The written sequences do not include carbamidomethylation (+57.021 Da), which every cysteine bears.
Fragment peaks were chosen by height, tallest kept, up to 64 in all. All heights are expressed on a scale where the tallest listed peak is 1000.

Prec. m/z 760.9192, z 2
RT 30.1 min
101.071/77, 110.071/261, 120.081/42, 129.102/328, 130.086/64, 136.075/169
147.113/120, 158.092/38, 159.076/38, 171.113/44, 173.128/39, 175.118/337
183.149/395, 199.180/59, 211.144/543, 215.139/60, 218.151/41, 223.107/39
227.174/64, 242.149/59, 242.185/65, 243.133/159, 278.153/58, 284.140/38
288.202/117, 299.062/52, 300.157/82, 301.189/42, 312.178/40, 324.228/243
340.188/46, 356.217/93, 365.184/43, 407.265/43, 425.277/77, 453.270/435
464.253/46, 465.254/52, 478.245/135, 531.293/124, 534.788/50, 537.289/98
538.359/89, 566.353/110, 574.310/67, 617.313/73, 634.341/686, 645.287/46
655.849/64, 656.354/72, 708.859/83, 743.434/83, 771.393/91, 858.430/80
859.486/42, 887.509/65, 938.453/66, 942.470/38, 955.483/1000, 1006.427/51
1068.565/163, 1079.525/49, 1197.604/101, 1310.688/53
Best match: PLLELPSHPPQHR (very high)
Calculated monoisotopic mass: 1519.8259 Da
Mass error: -1.4 ppm
Share of listed intensity explained: 72%
Source protein: Death-inducer obliterator 1 (DIDO1, Q9BTC0)
Location: 2025-2037
Observed mass: 1519.824 Da
Matched peaks: y8 955.483, y5 634.341, b2 211.144, b4 453.270, a2 183.149, y1 175.118, immonium H 110.071, b3 324.228, y9 1068.565, internal LE 243.133, y8++ 478.245, b5 566.353, y10 1197.604, y4 537.289, internal LLE 356.217, y6 771.393, a5 538.359, y7 858.430, a4 425.277, immonium Q 101.071, y5-NH3 617.313, y11++ iso1 656.354, y8-NH3 938.453, internal LL 227.174, y11++ 655.849, internal LE-CO 215.139, internal LL-CO 199.180, y11 1310.688, y9++ 534.788, internal ELP 340.188, y2 312.178, y1-NH3 158.092

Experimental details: The sample is from Homo sapiens. The sample: run type: fraction series; strain: HCCLM3; material: cells; health: hepatocellular carcinoma; method: Q Exactive, data-dependent LC-MS/MS. Fragmentation used: HCD.